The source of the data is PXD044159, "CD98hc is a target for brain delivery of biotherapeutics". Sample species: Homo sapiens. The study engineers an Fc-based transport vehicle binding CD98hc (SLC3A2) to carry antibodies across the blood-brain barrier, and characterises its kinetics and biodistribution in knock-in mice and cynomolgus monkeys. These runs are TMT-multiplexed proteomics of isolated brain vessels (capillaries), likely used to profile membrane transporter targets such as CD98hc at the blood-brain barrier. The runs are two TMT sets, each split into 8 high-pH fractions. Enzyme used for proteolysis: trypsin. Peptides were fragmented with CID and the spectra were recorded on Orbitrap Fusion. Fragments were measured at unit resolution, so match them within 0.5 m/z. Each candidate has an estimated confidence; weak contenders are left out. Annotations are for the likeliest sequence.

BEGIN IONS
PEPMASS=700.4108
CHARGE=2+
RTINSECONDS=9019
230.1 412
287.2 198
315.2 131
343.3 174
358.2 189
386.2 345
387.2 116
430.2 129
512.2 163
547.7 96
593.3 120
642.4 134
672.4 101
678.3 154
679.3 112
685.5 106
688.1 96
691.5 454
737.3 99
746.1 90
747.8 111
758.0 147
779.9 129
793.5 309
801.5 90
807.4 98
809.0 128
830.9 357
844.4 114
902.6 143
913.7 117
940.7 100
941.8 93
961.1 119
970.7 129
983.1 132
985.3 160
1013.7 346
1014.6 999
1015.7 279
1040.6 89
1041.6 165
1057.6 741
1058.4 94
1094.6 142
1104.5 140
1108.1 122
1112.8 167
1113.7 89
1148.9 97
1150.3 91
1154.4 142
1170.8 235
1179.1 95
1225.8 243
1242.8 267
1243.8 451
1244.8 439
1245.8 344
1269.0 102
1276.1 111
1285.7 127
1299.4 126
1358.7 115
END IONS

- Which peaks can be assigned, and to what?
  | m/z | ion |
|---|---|
| 807.4 | y7 |
| 970.7 | y8 +Y |
| 1057.6 | y9 +S |
| 343.3 | b1 +[TMT6plex]-I |
| 430.2 | b2 +S |
| 593.3 | b3 +Y |
| 793.5 | b5 +SL |
| 940.7 | b6 +F |
| 1041.6 | b7 +T |
| 1112.8 | b8 +A |
| 1225.8 | b9 +L |
| 1040.6 | y9-NH3 |
| 1094.6 | b8-H2O |
| 315.2 | a1 |
| 691.5 | parent-H2O^2+ |
| 1058.4 | y9 M+1 |
| 1113.7 | b8 M+1 |

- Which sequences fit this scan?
  [TMT6plex]-ISYSLFTALR
Reliability: secure, 99%

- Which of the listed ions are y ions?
  y7, y8 and y9.

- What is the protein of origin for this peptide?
  Very-long-chain 3-oxoacyl-CoA reductase (HSD17B12, Q53GQ0), residues 26 to 35.

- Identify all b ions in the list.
  b1, b2, b3, b5, b6, b7, b8 and b9.